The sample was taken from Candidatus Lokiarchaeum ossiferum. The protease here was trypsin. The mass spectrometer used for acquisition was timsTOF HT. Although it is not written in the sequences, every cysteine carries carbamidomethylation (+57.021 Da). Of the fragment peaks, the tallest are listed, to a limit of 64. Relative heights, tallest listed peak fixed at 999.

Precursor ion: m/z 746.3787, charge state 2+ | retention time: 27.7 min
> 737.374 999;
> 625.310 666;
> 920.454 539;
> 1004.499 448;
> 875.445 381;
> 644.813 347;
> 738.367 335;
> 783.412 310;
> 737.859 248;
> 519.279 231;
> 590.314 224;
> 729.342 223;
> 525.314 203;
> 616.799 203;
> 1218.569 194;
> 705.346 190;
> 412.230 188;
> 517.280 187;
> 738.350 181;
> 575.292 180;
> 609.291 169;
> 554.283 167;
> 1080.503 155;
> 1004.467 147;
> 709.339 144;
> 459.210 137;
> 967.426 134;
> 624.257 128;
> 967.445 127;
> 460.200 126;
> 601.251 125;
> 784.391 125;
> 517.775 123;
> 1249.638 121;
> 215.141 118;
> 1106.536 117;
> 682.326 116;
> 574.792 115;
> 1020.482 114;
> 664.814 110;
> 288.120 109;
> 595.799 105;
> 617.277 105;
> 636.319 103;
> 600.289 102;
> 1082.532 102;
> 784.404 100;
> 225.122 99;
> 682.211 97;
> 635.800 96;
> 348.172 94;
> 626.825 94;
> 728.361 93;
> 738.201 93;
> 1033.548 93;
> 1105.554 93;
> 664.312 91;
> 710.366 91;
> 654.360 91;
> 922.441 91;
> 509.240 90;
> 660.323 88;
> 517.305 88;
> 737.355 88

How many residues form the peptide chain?
Residue count: 13.

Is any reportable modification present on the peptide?
The answer is no.

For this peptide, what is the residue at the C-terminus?
K, lysine.

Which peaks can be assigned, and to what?
parent-H2O 2+	737.374
y11 2+	625.310
y8	920.454
b11 2+	644.813
parent-NH3 2+ iso1	738.367
y7	783.412
parent-NH3 2+	737.859
y5	525.314
y11-NH3 2+	616.799
y4	412.230
y9 2+	517.280
b10 2+	609.291
b5-H2O	554.283
b9	1080.503
b6	709.339
b4	459.210
b8	967.445
y11	1249.638
a2	215.141
y10 2+	574.792
b12-H2O 2+ iso1	664.814
b10-H2O 2+	600.289
b2-H2O	225.122
b11-H2O 2+	635.800
y9	1033.548
b12-H2O 2+	664.312
y6	654.360
internal-LHEE	509.240

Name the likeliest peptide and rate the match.
EITDLHEEIHAGK (confidence 0.99)
Probably co-isolated: GETTTEAVDAATAEK (2+, m/z 747.35): b3 288.120, y5 519.279, y6 590.314, y7 705.346, y9 875.445